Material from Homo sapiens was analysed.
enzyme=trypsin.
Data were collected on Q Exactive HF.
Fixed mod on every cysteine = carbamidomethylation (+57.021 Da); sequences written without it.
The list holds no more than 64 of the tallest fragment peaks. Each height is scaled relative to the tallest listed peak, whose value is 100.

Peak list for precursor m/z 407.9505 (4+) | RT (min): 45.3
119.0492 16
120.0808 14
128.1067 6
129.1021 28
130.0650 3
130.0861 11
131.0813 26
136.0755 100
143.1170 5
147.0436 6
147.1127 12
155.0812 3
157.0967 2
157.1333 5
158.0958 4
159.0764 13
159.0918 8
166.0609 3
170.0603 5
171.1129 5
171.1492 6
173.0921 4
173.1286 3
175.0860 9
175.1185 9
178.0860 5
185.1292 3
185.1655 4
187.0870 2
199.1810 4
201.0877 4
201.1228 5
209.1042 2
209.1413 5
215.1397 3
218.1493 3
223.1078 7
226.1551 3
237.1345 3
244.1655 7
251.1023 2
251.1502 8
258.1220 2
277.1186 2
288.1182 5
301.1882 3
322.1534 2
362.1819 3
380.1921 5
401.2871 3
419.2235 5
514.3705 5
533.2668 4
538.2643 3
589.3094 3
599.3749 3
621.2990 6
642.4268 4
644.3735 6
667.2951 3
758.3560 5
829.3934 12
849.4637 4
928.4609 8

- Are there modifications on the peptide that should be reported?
  Yes. To be listed: oxidation on W10.

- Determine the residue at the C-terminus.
  Lysine (K)

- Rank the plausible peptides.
  YSAELHVAHW(ox)NSAK
Probability correct: 90%

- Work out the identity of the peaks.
  imm(Y) (136.0755) | y1-H2O (129.1021) | y1 (147.1127) | y7 (829.3934) | y1-NH3 (130.0861) | imm(W) (159.0918) | y8 (928.4609) | a2 (223.1078) | y5 (621.2990) | ELH internal (380.1921) | SAE internal (288.1182) | y4 (419.2235) | y6 (758.3560) | y2-NH3 (201.1228) | y9 2+ (533.2668) | ELH-H2O internal (362.1819) | y2 (218.1493) | b2 (251.1023)

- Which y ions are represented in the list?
  y1, y2, y4, y5, y6, y7, y8 and y9.

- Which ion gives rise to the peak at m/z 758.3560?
  The ion at m/z 758.3560 is y6, corresponding to the last 6 residues (HWNSAK), charge 1+.